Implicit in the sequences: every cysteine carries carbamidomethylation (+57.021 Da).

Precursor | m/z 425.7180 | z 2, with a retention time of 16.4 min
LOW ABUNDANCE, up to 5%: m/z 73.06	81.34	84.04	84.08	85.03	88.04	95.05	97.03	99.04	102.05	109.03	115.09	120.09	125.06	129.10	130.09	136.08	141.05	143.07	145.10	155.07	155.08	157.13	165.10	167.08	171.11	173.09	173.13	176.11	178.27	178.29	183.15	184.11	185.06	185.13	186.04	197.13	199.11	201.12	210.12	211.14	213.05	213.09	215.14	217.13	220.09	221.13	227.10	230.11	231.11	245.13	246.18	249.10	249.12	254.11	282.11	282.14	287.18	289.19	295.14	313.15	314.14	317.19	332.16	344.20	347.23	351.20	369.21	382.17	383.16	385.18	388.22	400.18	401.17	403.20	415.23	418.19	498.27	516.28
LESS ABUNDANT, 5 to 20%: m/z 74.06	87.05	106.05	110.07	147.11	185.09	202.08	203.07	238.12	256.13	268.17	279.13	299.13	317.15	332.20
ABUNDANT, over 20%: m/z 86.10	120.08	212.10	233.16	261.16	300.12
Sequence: FLATTPNS, secure, 99%
Modified residues: none
Molecular formula: C38H59N9O13
Theoretical neutral mass: 849.4232 Da
Intensity explained: 66%
Bonds covered: 6 of 7
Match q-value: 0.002
Source protein: Fibronectin (FN1, P02751)
Organism: Homo sapiens
Fragment ions: imm. T (74.06); imm. L/I (86.10); imm. N (87.05); y1-H2O (88.04); y1 (106.05); imm. F (120.08); int AT-CO (145.10); int AT-H2O (155.08); int LA-CO (157.13); int TP-CO (171.11); int AT (173.09); int PN-CO (184.11); int LA (185.13); int TP (199.11); y2-H2O (202.08); y2-NH3 (203.07); int PN (212.10); y2 (220.09); a2 (233.16); b2 (261.16); int TPN-H2O (295.14); y3-H2O (299.13); y3-NH3 (300.12); int TPN (313.15); y3 (317.15); b3 (332.20); y4-H2O (400.18); y4-NH3 (401.17); b4-H2O (415.23); y4 (418.19); b5-H2O (516.28)

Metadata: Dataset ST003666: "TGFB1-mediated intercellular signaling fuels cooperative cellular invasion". Biological source: Homo sapiens. Proteolysis was carried out with trypsin. The instrument was Thermo Orbitrap Fusion Lumos Tribrid, and the fragmentation method was HCD.